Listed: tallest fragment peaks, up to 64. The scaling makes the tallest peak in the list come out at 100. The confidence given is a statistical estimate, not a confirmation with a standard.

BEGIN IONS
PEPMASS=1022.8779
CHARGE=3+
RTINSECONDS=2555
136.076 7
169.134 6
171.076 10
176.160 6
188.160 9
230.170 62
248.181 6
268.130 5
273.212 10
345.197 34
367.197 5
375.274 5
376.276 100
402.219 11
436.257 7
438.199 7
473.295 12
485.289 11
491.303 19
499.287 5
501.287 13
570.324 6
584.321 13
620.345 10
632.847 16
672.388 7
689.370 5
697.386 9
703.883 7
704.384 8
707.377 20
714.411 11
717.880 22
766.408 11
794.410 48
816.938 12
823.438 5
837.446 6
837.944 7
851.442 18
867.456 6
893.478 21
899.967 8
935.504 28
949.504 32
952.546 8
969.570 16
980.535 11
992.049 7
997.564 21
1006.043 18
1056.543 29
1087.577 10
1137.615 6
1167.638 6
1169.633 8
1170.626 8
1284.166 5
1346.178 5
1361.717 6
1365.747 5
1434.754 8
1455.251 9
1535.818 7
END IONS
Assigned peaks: 376.276 is y_1, 491.303 is y_2, 620.345 is y_3, 707.377 is y_4, 794.410 is y_5, 893.478 is y_6, 1056.543 is y_7, 1169.633 is y_8, 1365.747 is y_10, 1535.818 is y_12, 816.938 is y_13(2+), 1361.717 is y_25(2+), 345.197 is b_1, 402.219 is b_2, 501.287 is b_3, 714.411 is b_5, 997.564 is b_8, 499.287 is b_8(2+), 1167.638 is b_10, 584.321 is b_10(2+), 632.847 is b_11(2+), 689.370 is b_12(2+), 1434.754 is b_13, 717.880 is b_13(2+), 766.408 is b_14(2+), 851.442 is b_16(2+), 899.967 is b_17(2+), 949.504 is b_18(2+), 1006.043 is b_19(2+), 1087.577 is b_20(2+), 1346.178 is b_25(2+), 697.386 is b_5-17, 867.456 is b_7-17, 980.535 is b_8-17, 473.295 is a_3, 969.570 is a_8, 171.076 is internal-P[Oxidation]G, 268.130 is internal-P[Oxidation]GP, 367.197 is internal-P[Oxidation]GPV, 438.199 is internal-P[Oxidation]GPP[Oxidation]G, 136.076 is Y immonium, 230.170 is intact tag, 1170.626 is y_8 13C
Sequences that fit: {"[TMT6plex]-DGVGRP[Oxidation]GLP[Oxidation]GPP[Oxidation]GPP[Oxidation]GPVIYVSSEDK[TMT6plex]": "70%"}

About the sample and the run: Organism(s): Mus musculus. Recorded for this sample: strain: C57BL/6 background; material: tibialis anterior muscle; health: mixed: healthy and Duchenne muscular dystrophy models; time: 16 weeks of age; multiplexed genotypes: wild type, mdx, mdx52 (3 mice each); fraction: IEF fraction 55. The digesting enzyme was trypsin. The fragmentation method was HCD, and the measurements were made on Q Exactive.